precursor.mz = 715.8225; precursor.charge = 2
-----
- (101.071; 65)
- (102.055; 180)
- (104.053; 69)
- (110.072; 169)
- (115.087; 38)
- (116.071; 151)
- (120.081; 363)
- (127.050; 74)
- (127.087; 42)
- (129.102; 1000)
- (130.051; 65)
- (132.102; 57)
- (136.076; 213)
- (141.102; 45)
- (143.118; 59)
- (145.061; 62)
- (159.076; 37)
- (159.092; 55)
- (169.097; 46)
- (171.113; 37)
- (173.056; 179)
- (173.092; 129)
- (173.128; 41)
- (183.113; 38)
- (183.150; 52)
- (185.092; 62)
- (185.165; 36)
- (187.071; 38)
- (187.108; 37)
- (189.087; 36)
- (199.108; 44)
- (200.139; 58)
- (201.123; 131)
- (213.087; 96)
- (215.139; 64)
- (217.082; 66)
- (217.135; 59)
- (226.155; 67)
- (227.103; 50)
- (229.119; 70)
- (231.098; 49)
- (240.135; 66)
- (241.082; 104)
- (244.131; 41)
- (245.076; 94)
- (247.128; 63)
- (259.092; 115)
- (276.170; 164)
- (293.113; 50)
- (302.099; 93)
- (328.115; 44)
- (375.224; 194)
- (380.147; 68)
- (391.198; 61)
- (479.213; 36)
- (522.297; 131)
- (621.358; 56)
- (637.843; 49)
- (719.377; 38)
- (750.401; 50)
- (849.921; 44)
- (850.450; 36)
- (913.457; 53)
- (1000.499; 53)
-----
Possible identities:
1. GDEESYEVFKDL (99%)
PTMs: none | Chemical formula: C63H91N13O25 | Calculated monoisotopic mass: 1429.6249 Da | Mass error: +3.9 ppm | Share of listed intensity explained: 33% | Bond coverage: 10 of 11 | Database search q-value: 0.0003 | Stretches of unproven order: G1-D2
Fragment annotation:
ion	m/z
imm. E	102.055
imm. F	120.081
y(1)+	132.102
imm. Y	136.076
a(2)+	145.061
b(2)+	173.056
y(2)-H2O+	229.119
y(2)+	247.128
b(3)+	302.099
y(3)+	375.224
internal-ESY	380.147
internal-FKD	391.198
internal-SYEV	479.213
y(4)+	522.297
y(5)+	621.358
y(6)+	750.401
y(7)+	913.457
y(8)+	1000.499

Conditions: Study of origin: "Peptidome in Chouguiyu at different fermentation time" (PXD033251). The biological material was derived from Siniperca chuatsi. The sample: material: fermented fish (Chouguiyu); treatment: spontaneous fermentation; time: 8 days fermentation; extract: peptide extract (0.01 M HCl, ethanol deproteinised). No protease was added before measurement. Instrument used: Q Exactive HF. Fragmentation used: HCD.